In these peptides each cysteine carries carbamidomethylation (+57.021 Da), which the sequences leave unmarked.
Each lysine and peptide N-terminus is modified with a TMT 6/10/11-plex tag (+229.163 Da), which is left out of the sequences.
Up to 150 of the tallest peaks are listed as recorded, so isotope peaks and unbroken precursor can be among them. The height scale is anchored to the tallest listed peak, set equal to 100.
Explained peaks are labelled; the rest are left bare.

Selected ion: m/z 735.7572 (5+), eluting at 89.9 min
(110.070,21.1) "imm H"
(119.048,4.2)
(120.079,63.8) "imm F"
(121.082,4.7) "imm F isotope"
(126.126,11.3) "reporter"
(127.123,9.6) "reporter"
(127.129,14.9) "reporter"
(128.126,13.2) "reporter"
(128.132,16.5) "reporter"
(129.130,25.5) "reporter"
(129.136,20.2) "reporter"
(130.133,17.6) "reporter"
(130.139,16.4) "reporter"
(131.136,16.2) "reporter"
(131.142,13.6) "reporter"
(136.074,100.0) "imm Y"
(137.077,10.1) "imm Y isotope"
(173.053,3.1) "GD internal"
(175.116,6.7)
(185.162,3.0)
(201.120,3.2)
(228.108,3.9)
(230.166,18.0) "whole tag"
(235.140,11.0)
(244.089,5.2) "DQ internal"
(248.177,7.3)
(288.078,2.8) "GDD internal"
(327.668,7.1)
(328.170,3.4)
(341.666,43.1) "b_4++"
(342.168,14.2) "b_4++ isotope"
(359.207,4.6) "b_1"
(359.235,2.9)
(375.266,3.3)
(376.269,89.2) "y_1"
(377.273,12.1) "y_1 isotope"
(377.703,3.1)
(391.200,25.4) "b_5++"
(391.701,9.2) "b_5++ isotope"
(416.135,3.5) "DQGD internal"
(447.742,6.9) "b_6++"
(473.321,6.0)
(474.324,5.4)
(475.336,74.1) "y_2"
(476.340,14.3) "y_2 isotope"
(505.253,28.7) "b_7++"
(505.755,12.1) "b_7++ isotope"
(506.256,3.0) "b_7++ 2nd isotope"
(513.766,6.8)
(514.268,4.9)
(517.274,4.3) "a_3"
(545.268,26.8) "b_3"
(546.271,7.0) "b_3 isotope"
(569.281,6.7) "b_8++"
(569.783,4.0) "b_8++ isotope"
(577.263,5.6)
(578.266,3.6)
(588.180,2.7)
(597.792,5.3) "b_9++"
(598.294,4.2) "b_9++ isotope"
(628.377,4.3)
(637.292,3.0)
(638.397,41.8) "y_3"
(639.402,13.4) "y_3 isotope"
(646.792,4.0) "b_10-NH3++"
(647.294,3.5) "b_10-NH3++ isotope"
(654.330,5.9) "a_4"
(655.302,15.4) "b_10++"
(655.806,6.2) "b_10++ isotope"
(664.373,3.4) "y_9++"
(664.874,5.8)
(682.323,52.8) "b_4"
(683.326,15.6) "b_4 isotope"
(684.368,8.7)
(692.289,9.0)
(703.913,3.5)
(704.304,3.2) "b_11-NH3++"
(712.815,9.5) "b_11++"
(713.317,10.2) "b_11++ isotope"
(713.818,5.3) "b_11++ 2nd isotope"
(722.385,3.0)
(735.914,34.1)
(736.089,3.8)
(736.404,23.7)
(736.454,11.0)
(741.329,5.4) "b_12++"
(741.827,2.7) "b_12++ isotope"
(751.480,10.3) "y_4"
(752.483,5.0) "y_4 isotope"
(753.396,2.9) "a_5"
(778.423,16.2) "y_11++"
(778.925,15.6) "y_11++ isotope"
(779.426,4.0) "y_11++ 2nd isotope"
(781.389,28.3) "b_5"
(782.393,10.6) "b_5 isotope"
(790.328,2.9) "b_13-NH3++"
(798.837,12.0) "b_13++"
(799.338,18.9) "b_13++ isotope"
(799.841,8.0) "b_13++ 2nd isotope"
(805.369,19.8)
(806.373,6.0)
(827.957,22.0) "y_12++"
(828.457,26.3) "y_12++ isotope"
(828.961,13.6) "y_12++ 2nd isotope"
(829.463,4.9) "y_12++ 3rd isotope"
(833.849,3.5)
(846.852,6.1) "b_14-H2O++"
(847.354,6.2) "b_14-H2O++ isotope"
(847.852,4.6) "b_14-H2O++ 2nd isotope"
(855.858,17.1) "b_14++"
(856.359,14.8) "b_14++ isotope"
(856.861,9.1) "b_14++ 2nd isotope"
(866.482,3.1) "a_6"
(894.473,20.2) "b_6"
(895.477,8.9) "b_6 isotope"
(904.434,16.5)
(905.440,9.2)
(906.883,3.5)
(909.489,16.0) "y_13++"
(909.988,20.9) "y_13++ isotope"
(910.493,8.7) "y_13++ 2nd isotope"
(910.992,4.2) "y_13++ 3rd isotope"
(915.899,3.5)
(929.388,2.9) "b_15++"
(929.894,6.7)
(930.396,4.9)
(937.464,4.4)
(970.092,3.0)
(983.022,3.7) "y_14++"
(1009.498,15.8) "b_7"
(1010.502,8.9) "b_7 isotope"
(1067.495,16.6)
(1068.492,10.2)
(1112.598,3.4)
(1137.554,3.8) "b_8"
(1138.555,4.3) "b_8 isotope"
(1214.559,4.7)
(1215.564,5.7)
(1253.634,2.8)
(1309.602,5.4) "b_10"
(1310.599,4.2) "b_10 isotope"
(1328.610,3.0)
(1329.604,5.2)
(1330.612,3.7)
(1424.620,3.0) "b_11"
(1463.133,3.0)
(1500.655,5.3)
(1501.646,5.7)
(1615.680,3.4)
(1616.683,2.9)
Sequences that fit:
1. EGEHVIDQGDDGDNFYVIDRGTFDIYVK, 99%
Precursor mass error: -12.1 ppm
Protein match: cAMP-dependent protein kinase type II-beta regulatory subunit (Prkar2b, P31324)
Protein's organism: Mus musculus
Observed mass: 3673.750 Da
Order not shown by the fragments: G2-E3, I18-D19, R20-D24

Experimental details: Sampled organism(s): Mus musculus. The study tests whether sitagliptin, an antidiabetic drug, reduces L-dopa-induced dyskinesia in a mouse model of Parkinson's disease made by unilateral 6-OHDA lesion. Lesioned mice received L-dopa with vehicle or with sitagliptin for 11 days, and striatal proteomes were compared by TMT 11-plex labelling with high-pH fractionation. Conditions of this sample: run type: fraction series; material: striatum; mixed conditions: vehicle + L-dopa and sitagliptin + L-dopa; fraction: fraction 11. The digesting enzyme was trypsin. The peptide ions were fragmented by HCD; the mass spectrometer was Orbitrap Exploris 240.